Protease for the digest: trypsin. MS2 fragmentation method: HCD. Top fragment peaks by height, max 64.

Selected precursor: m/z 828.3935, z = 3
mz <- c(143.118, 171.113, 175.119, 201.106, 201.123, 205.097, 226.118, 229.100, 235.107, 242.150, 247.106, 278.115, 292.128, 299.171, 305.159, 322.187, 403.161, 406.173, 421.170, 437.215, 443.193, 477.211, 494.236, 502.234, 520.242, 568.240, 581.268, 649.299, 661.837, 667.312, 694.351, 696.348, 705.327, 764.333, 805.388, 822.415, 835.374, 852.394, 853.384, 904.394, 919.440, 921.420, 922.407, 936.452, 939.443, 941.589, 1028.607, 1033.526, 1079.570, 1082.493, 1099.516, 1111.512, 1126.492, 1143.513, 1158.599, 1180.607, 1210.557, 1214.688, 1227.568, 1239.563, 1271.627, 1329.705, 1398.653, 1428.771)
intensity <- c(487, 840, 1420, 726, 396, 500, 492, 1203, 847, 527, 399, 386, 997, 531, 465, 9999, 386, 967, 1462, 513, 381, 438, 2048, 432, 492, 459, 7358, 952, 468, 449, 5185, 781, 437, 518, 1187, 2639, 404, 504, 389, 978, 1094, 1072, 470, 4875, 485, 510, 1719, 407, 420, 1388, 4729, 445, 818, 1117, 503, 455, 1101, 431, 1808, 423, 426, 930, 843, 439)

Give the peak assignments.
175.119 (y1), 322.187 (y2), 437.215 (y3), 494.236 (y4), 581.268 (y5), 694.351 (y6), 822.415 (y7), 936.452 (y8), 1099.516 (y9), 1227.568 (y10), 205.097 (b2), 421.170 (b4), 568.240 (b5), 667.312 (b6), 852.394 (b8), 1143.513 (b11), 305.159 (y2-NH3), 477.211 (y4-NH3), 805.388 (y7-NH3), 1082.493 (y9-NH3), 1210.557 (y10-NH3), 403.161 (b4-H2O), 649.299 (b6-H2O), 764.333 (b7-NH3), 1126.492 (b11-NH3), 1239.563 (b12-NH3), 143.118 (int GL-CO), 171.113 (int GL), 201.123 (int LS), 235.107 (int SF), 242.150 (int LQ), 278.115 (int YN), 292.128 (int QY), 299.171 (int GLQ), 406.173 (int QYN)

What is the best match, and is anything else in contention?
FGTDFVNASFGLQYNQLSGDFR
ID confidence: 0.99